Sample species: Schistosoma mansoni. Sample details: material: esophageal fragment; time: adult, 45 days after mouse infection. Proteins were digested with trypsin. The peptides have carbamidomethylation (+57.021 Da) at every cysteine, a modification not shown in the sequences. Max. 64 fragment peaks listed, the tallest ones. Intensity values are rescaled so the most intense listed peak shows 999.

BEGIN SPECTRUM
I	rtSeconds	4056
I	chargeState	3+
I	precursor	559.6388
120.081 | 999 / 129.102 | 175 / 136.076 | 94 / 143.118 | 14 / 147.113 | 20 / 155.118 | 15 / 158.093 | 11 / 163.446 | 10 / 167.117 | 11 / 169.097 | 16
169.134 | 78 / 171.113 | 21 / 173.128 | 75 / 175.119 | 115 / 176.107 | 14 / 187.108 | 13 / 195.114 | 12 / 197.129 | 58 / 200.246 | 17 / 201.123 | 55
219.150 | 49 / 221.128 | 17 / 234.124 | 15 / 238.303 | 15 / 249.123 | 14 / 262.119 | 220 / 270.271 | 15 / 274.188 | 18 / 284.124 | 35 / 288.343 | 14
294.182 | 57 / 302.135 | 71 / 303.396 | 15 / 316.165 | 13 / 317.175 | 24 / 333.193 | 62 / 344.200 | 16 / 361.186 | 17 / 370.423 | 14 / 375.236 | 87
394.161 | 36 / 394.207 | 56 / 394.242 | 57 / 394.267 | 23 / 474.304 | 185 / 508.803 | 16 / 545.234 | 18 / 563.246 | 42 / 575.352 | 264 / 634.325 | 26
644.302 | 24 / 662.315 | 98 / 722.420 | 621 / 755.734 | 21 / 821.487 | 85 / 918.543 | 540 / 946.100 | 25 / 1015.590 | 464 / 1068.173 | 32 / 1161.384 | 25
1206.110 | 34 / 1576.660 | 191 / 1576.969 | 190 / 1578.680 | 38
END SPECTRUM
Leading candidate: GGFVSDVPPVFTVTVR (confidence 0.99)
Elemental formula: C78H121N19O22
Mass error: +0.7 ppm
Intensity explained: 78%
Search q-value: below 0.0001
Observed mass: 1675.895 Da
Order taken from the database: G1-F3, S5-D6
Peak assignments:
120.081	immonium F
158.093	y1-NH3
167.117	internal-PP-CO
169.097	internal-VS-H2O
169.134	internal-VP-CO
173.128	internal-TV-CO
175.119	y1
187.108	internal-VS
195.114	internal-PP
197.129	internal-VP
201.123	internal-TV
221.128	internal-FT-CO
234.124	a3
249.123	internal-FT
262.119	b3
274.188	y2
284.124	internal-VSD-H2O
294.182	internal-VPP
302.135	internal-VSD
333.193	a4
344.200	internal-PVF
361.186	b4
375.236	y3
474.304	y4
545.234	b6-H2O
563.246	b6
575.352	y5
634.325	a7
644.302	b7-H2O
662.315	b7
722.420	y6
821.487	y7
918.543	y8
1015.590	y9